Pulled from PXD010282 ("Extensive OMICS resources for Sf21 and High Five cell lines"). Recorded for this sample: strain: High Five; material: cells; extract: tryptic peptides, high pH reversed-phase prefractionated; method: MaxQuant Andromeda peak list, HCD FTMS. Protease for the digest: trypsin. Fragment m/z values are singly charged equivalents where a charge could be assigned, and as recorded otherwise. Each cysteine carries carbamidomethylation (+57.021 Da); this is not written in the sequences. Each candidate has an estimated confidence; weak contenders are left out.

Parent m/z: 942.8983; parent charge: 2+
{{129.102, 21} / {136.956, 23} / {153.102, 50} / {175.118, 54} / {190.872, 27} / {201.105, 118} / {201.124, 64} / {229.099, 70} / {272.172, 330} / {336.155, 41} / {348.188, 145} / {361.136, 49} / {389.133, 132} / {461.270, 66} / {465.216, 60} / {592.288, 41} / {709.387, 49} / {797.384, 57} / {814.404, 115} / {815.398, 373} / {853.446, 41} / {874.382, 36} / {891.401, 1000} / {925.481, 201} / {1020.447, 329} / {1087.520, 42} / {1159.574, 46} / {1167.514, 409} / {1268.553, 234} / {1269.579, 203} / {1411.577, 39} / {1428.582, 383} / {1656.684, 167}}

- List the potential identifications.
  EVPMCTFEPSDCSAVR - 0.99

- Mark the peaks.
  175.118	y1
592.288	y5
891.401	y8
1020.447	y9
1167.514	y10
1268.553	y11
1428.582	y12
1656.684	y14
874.382	y8-NH3
1411.577	y12-NH3
201.124	a2
201.105	int. PM-CO
229.099	int. PM
389.133	int. PMC

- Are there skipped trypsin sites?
  No.

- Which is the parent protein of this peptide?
  CWF19-like protein 1 (LOC113504400, A0A7E5WQN0, Trichoplusia ni), residues 121 to 136.